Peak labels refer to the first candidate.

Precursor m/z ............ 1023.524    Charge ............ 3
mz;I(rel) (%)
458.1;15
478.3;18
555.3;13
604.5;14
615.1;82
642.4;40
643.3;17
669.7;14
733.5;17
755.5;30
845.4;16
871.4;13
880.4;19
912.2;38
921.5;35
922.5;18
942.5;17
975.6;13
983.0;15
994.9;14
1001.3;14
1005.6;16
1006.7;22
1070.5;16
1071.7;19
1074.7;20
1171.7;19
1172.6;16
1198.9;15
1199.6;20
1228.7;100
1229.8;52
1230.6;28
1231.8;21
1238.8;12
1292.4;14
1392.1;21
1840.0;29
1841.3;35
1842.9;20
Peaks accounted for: 1228.7 -> y11; 615.1 -> y11²⁺; 1229.8 -> y11 iso1; 642.4 -> b7; 912.2 -> b19-H2O²⁺; 921.5 -> y8; 755.5 -> b8; 1074.7 -> b22²⁺; 1171.7 -> b12; 922.5 -> y8 iso1; 643.3 -> b7 iso1; 1172.6 -> b12 iso1; 1292.4 -> y25²⁺; 871.4 -> b18²⁺
Best match: GDEIAGVIVESTPAN[+0.9840]MGVVPPLPGFC[+57.0215]TAIR
Conf.: low
Measured neutral mass: 3067.550 Da

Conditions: The sample is from Cutibacterium granulosum DSM 20700. The protein sample was treated with trypsin for digestion. Mass spectrometer Orbitrap Fusion Lumos, fragmentation CID. MS2 resolution: low (0.5 m/z tolerance).